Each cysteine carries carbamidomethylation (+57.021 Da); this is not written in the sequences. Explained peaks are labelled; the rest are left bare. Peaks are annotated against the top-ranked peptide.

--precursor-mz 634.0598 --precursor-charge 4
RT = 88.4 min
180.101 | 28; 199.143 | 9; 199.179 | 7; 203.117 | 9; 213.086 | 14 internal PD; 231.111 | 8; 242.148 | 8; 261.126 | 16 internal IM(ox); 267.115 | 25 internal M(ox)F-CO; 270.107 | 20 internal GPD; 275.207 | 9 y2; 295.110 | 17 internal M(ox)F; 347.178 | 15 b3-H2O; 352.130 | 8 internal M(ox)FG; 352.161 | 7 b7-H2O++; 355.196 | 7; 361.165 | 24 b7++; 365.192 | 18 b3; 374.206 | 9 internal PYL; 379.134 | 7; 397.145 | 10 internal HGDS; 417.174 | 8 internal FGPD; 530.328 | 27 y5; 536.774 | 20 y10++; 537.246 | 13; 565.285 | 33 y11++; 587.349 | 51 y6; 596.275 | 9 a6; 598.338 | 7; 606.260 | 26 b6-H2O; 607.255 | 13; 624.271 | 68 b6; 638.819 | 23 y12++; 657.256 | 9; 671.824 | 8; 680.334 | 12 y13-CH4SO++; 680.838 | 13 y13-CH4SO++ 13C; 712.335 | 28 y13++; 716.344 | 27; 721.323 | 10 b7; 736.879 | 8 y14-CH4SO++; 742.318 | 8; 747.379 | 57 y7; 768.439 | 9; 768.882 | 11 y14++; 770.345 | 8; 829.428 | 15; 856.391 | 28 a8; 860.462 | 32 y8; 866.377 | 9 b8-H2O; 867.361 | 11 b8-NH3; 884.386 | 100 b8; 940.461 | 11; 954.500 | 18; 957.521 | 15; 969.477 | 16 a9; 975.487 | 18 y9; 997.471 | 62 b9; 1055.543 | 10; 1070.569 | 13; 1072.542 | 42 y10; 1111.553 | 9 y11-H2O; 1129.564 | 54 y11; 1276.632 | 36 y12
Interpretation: NLHGDSPYLIM(ox)FGPDICGPGTKK - 0.99
Modifications: oxidation on M11
Chemical formula: C112H173N29O34S2
Theoretical neutral mass: 2532.2141 Da
Precursor mass error: -1.6 ppm
Intensity explained: 79%
Backbone bonds with an ion: 15 of 22
Observed mass: 2532.210 Da
Stretches of unproven order: N1-H3, G4-S6, P19-T21

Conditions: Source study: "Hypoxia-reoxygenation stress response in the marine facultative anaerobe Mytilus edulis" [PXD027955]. Species sampled: Mytilus edulis. Sample conditions: material: digestive gland mitochondria; extract: phosphoprotein enrichment; treatment: normoxic control. Peptides were produced with trypsin as the protease. Instrument for these spectra: Q Exactive.